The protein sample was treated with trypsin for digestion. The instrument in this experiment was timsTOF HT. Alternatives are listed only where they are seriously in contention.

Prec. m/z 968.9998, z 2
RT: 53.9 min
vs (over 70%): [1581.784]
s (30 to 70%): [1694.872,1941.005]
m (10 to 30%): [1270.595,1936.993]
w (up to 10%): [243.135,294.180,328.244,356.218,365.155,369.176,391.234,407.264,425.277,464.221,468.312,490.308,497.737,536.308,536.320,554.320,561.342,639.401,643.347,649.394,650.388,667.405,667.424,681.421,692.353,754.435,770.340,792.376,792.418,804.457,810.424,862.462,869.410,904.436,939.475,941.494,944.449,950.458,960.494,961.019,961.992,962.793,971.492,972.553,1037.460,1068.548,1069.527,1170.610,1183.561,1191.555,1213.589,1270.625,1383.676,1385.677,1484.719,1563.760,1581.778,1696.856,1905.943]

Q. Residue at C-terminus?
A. Lysine, symbol K.

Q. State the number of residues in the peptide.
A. 17 amino acid residues.

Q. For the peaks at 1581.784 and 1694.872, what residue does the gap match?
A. The gap comes to 113.088. The residue that fits is leucine or isoleucine (L/I), residue mass 113.084.

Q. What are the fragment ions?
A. 243.135: b2, 356.218: b3, 391.234: y3, 425.277: internal LPTI, 490.308: y4, 536.308: b5-H2O, 554.320: b5, 561.342: y5, 649.394: b6-H2O, 667.405: b6, 692.353: y12 2+, 754.435: b7, 960.494: precursor-NH3 2+, 1068.548: y9, 1183.561: y10, 1213.589: b11, 1270.595: y11, 1383.676: y12, 1484.719: y13, 1563.760: y14-H2O, 1581.784: y14, 1694.872: y15, 1936.993: precursor

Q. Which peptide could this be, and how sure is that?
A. LELPTISDQESYAVMLK
Chance of being right: 0.99

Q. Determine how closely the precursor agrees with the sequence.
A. With a calculated m/z of 969.0004, the error comes to -0.7 ppm.

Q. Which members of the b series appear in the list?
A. b2, b3, b5, b6, b7 and b11.

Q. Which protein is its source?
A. Branched-chain-amino-acid aminotransferase (D1632_09780, A0A3M7LCS0), residues 312 to 328.